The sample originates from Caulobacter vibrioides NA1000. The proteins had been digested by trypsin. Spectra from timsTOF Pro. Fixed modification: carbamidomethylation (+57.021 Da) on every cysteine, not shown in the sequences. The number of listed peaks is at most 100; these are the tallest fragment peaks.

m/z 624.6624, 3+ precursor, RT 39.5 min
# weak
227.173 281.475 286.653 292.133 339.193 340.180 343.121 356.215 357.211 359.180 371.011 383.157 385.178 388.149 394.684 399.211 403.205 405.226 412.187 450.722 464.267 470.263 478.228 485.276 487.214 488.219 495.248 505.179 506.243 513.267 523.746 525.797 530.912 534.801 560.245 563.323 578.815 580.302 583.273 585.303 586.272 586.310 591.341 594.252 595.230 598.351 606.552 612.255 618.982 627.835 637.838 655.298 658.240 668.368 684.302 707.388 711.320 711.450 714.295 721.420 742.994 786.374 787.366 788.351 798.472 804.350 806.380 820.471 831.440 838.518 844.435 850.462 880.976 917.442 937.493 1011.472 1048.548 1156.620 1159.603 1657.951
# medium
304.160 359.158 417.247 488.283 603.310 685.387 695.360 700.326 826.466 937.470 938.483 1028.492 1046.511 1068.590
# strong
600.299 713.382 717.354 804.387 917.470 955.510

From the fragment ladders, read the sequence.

The precursor ion (m/z 624.6624, charge 3+) has a neutral mass of 1870.965 Da.

y series, reading in from the C-terminus, initial value water plus a proton (19.018):
y2 304.160: +285.142 = maybe E + R, or V + W; order not shown
y3 417.247: +113.087 = L/I
y4 488.283: +71.036 = A
y5 603.310: +115.027 = D
y6 717.354: +114.044 = N
y7 804.387: +87.033 = S
y8 917.470: +113.083 = L/I
y9 1046.511: +129.041 = E
y10 1159.603: +113.092 = L/I
Step from the last y ion to MH+: 712.37 = residues left unassigned

Start at 1.007 (a proton) and follow the b series from the N-terminus:
b ion 359.158: +358.151 = residues left unassigned
b ion 487.214: +128.056 = Q
b ion 600.299: +113.085 = L/I
b ion 713.382: +113.083 = L/I
b ion 826.466: +113.084 = L/I
b ion 955.510: +129.044 = E
b ion 1068.590: +113.080 = L/I

Together the steps give (358.151 Da)QLLLELSNDAL(285.142 Da), with each open stretch written as its mass. Mass does not tell L from I, so L stands for either.

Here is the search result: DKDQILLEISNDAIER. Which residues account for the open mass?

358.151 = DKD (calculated 358.149)
285.142 = ER (calculated 285.144)
Its calculated mass is 1870.964 Da, and the precursor gives 1870.965.

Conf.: confident, 99%
Ions assigned: 304.160 [y2], 417.247 [y3], 488.283 [y4], 603.310 [y5], 717.354 [y6], 359.180 [y6++], 804.387 [y7], 917.470 [y8], 1046.511 [y9], 1159.603 [y10], 580.302 [y10++], 359.158 [b3], 487.214 [b4], 600.299 [b5], 713.382 [b6], 826.466 [b7], 955.510 [b8], 1068.590 [b9], 534.801 [b9++], 585.303 [y5-H2O], 700.326 [y6-NH3], 786.374 [y7-H2O], 787.366 [y7-NH3], 450.722 [y8-NH3++], 1028.492 [y9-H2O], 627.835 [y11-H2O++], 583.273 [b5-NH3], 405.226 [b7-NH3++], 937.493 [b8-H2O], 938.483 [b8-NH3], 525.797 [b9-H2O++], 685.387 [a6], 798.472 [a7], 618.982 [p-NH3+++], 388.149 [internal SNDA], 470.263 [internal DQIL], 485.276 [internal KDQI]